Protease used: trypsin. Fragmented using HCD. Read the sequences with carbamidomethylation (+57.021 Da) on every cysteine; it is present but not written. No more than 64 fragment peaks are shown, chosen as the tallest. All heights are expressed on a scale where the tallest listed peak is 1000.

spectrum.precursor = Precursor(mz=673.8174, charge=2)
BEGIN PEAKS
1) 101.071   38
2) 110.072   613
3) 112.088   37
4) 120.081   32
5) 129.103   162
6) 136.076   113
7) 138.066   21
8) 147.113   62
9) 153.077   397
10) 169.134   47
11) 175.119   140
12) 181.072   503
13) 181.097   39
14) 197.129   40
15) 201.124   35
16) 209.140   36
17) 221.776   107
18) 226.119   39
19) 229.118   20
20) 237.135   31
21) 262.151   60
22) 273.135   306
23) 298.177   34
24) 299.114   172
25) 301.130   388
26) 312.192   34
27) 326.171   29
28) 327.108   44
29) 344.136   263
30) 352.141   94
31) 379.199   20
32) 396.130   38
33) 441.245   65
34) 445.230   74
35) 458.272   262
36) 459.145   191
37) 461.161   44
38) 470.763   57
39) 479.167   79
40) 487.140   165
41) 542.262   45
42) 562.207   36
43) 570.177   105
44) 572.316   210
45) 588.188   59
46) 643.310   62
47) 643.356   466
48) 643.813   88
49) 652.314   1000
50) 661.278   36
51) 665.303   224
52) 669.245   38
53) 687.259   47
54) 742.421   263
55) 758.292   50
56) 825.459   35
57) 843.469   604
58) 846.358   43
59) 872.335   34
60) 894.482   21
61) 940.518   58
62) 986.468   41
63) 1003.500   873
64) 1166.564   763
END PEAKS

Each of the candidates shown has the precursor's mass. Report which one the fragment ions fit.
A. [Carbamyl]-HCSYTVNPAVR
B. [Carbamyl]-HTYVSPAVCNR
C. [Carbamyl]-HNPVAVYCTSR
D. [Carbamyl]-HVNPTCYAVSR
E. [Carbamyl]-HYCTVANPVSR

E.

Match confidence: 0.99
Fragment assignments: 110.072 Imm-H, 112.088 Imm-R-17, 136.076 Imm-Y, 153.077 a1, 169.134 internal-PV-28, 175.119 y1, 181.072 b1, 197.129 internal-PV, 201.124 internal-TV, 262.151 y2, 344.136 b2, 441.245 y4-17, 458.272 y4, 572.316 y5, 643.356 y6, 665.303 prec-17(2+), 742.421 y7, 825.459 y8-18, 843.469 y8, 872.335 b7-17, 986.468 y9-17, 1003.500 y9, 1166.564 y10